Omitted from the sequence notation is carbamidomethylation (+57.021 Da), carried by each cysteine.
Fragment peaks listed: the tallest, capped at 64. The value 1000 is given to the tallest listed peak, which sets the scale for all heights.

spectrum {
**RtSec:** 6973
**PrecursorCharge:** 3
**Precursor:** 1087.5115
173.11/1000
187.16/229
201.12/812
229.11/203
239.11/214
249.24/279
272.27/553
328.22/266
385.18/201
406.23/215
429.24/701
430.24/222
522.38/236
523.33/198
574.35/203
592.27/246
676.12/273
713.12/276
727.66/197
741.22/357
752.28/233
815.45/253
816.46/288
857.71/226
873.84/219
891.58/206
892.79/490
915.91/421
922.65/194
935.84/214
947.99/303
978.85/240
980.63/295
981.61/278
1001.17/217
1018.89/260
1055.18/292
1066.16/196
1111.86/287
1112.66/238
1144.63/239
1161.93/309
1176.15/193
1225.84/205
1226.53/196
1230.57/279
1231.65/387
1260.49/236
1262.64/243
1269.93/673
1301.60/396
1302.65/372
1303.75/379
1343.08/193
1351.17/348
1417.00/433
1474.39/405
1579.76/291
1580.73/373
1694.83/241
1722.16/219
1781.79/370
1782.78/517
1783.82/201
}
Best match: SLIDMYSEVLDVLSDYDASYNTQDHLPR picked at isotope +1
Assignment confidence: toss-up, 40%
Close rivals: SLIDMYSEVLDVLSDYDASYN(deam)TQDHLPR [long shot, 20%]; SLIDMYSEVLDVLSDYDASYNTQ(deam)DHLPR [long shot, 20%]
Measured neutral mass: 3259.513 Da (M+1 peak)
Annotated peaks for the leading candidate: 173.11: a2, 201.12: b2, 272.27: y2, 385.18: y3, 429.24: b4, 430.24: b4 iso1, 522.38: y4, 891.58: y15^2, 922.65: b16^2, 947.99: y16^2, 1055.18: y18^2, 1111.86: y19^2, 1225.84: y21^2, 1230.57: y10, 1301.60: y11, 1302.65: y11 iso1, 1579.76: y13, 1694.83: y14, 1781.79: y15

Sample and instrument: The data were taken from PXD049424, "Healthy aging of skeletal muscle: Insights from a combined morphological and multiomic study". The sample originates from Homo sapiens. Conditions of this sample: material: skeletal muscle biopsy; clinical group: healthy (no neuromuscular disorder); extract: whole tissue protein lysate, tryptic digest. Proteins were subjected to digestion with trypsin. Tandem mass spectra were obtained on Orbitrap Fusion Lumos by means of HCD fragmentation. Fragment tolerance: 0.5 m/z.